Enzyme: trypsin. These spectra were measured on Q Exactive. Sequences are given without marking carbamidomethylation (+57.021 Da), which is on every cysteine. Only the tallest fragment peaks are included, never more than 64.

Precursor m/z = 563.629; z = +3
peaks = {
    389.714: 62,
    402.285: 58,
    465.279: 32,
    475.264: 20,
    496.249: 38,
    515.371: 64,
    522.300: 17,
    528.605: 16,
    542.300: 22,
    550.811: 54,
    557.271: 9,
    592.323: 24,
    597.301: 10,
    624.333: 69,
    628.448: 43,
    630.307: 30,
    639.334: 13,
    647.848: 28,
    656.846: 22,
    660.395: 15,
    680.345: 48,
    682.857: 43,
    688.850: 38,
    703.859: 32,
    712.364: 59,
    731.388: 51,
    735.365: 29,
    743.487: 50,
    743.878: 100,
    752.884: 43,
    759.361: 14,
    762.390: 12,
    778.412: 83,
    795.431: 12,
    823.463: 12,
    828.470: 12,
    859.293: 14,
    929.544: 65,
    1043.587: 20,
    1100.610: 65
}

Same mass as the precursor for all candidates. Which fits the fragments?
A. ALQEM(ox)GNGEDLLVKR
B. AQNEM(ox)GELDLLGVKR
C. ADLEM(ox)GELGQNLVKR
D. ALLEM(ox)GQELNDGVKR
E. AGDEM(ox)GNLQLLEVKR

A, namely ALQEM(ox)GNGEDLLVKR. b and y ion matches: 13 for A, 1 for B, 2 for C, 3 for D and 1 for E.

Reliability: high, 99%
Fragment annotation: y3 (402.285), y8²⁺ (465.279), y4 (515.371), y9²⁺ (522.300), y10-NH3²⁺ (542.300), y10²⁺ (550.811), y11²⁺ (624.333), y5 (628.448), y12-NH3²⁺ (680.345), y12²⁺ (688.850), y6 (743.487), y13-H2O²⁺ (743.878), y13²⁺ (752.884), y8 (929.544), y9 (1043.587), y10 (1100.610)